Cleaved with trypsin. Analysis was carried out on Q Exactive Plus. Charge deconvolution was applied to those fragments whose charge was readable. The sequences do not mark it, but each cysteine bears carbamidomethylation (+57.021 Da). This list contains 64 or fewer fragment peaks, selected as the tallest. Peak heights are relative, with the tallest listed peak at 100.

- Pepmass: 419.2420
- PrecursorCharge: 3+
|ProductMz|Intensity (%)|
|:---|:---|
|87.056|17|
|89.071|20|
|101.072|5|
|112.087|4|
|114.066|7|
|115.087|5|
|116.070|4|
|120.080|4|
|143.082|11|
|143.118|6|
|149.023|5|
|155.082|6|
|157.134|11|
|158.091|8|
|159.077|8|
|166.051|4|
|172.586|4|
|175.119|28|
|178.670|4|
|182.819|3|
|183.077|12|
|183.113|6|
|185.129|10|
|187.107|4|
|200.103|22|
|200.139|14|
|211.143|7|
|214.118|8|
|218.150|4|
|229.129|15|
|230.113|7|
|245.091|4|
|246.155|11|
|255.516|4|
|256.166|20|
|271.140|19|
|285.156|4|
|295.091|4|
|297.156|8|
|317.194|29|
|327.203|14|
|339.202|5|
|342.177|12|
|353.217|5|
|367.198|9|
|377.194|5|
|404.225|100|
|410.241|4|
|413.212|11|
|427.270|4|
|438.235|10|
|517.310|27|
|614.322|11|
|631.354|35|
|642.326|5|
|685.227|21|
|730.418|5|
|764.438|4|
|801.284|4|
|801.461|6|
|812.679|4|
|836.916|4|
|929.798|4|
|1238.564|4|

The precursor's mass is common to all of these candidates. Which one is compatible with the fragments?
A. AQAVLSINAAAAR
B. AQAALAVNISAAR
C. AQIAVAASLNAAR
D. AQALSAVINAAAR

AQAALAVNISAAR (B).

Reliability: firm
What each peak is: 404.225: y4; 631.354: y6; 317.194: y3; 175.119: y1; 517.310: y5; 200.103: b2; 256.166: int. AAL; 271.140: b3; 87.056: N immonium; 229.129: y2-NH3; 327.203: int. VNI; 183.077: b2-NH3; 342.177: b4; 246.155: y2; 614.322: y6-NH3; 157.134: int. AL-CO; 143.082: int. AA; 185.129: int. AL; 438.235: b5-NH3; 158.091: y1-NH3; 159.077: int. SA; 214.118: int. VN; 230.113: int. SAA; 801.461: y8; 101.072: Q immonium; 730.418: y7; 115.087: int. AA-CO; 285.156: int. AVN; 112.087: R-NH3 immonium